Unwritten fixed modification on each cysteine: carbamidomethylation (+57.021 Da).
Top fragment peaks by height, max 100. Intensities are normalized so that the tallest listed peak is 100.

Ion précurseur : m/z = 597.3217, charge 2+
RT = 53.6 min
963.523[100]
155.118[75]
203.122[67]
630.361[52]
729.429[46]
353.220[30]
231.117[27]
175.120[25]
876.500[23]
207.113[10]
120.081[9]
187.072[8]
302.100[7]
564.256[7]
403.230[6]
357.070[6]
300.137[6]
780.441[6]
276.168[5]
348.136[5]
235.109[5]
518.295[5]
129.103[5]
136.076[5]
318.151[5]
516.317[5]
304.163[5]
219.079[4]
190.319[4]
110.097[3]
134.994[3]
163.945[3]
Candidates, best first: {"VMSFVNLVER": "99%"}
Matched intensity: 69%
Protein match: Bone morphogenetic protein 5 (BMP5, P22003)
Residues: 157-166
Organism: Homo sapiens
Observed mass: 1192.629 Da
Assigned peaks:
- 963.523: y8
- 203.122: a2
- 630.361: y5
- 729.429: y6
- 231.117: b2
- 175.120: y1
- 876.500: y7
- 207.113: int(SF-28)
- 120.081: immonium F
- 403.230: y3
- 300.137: b3-18
- 235.109: int(SF)
- 318.151: b3
- 516.317: y4
- 304.163: y2
- 219.079: int(MS)

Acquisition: The sample was taken from Homo sapiens. These are HCD spectra.